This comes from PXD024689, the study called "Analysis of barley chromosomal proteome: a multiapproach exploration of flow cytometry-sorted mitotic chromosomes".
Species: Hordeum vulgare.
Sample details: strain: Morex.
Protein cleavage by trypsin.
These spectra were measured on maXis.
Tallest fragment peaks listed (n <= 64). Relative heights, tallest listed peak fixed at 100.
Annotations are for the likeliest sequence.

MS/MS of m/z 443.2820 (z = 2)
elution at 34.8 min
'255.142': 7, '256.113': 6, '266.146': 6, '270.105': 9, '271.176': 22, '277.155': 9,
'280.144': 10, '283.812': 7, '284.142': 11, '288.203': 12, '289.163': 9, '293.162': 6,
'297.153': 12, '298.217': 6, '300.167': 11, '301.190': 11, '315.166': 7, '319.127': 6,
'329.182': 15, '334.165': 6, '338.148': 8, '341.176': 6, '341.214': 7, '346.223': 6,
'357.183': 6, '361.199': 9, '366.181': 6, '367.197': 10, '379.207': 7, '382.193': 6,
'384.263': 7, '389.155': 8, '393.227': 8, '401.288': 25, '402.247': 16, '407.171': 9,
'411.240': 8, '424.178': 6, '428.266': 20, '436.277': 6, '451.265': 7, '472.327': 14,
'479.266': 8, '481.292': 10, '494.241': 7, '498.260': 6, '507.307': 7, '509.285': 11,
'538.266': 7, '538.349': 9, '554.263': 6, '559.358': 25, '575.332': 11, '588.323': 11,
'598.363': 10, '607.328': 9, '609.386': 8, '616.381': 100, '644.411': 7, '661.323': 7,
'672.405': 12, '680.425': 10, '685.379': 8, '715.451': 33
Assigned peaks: 616.381 (y6) | 715.451 (y7) | 559.358 (y5) | 401.288 (y3) | 271.176 (y2-NH3) | 329.182 (GSAI internal) | 472.327 (y4) | 288.203 (y2) | 598.363 (b7) | 315.166 (VGSA internal) | 384.263 (y3-NH3)
ID: GLVGSAILR (prob. 99%)
Modifications: none | Molecular formula: C39H72N12O11 | Monoisotopic mass: 884.5444 Da | Neutral mass: 884.549 Da
Looks chimeric with: EHASLLAAHLLR [z=3] - 338.148 (b3) | 538.266 (b5) | 538.349 (y4) | 609.386 (y5) | 680.425 (y6)